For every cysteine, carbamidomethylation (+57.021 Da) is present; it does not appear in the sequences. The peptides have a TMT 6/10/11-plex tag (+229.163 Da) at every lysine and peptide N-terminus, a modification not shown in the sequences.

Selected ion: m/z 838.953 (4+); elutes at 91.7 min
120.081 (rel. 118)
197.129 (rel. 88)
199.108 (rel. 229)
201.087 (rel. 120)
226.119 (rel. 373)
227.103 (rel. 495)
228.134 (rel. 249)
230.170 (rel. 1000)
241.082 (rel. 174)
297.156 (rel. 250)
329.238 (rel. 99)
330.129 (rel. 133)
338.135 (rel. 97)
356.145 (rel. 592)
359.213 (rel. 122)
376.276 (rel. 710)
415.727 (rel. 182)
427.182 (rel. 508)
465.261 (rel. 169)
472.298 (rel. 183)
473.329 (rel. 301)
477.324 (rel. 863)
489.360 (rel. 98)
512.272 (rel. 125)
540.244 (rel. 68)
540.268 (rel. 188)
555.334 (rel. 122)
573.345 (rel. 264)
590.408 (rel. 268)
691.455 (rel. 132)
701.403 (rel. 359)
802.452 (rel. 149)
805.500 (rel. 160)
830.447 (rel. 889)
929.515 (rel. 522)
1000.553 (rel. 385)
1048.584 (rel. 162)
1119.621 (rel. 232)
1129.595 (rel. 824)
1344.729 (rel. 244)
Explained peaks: 199.108 [internal-EP-CO], 201.087 [internal-AE], 226.119 [internal-PQ], 227.103 [internal-EP], 228.134 [internal-VQ], 230.170 [tag ion], 297.156 [internal-PQA], 330.129 [internal-EEA], 338.135 [internal-EPE-H2O], 356.145 [internal-EPE], 359.213 [b1], 376.276 [y1], 427.182 [internal-AEPE], 472.298 [b2], 477.324 [y2], 540.244 [internal-PQAGGE], 540.268 [internal-PEEAI], 555.334 [b3-H2O], 573.345 [b3], 590.408 [y3], 691.455 [y4], 701.403 [b4], 802.452 [a5], 805.500 [y5], 830.447 [b5], 929.515 [b6], 1000.553 [b7], 1048.584 [y8], 1119.621 [y9], 1129.595 [b8], 1344.729 [y11]
Ranked matches:
#1 ELTQEVAEPEEAIVQIPQAGGENTITK	0.99
Modified residues: only the fixed ones | Formula: C140[13C]8H244N34[15N]2O51 | Calculated monoisotopic mass: 3351.7815 Da | Bond coverage: 16 of 26 | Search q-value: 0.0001 | Source protein: Leucine-rich repeat flightless-interacting protein 1 (Lrrfip1, Q3UZ39) | Precursor neutral mass: 3351.783 Da

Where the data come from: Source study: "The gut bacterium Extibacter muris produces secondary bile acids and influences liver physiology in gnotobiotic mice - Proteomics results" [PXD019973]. Derived from Mus musculus. The protease used was trypsin. The instrument in this experiment was Q Exactive HF.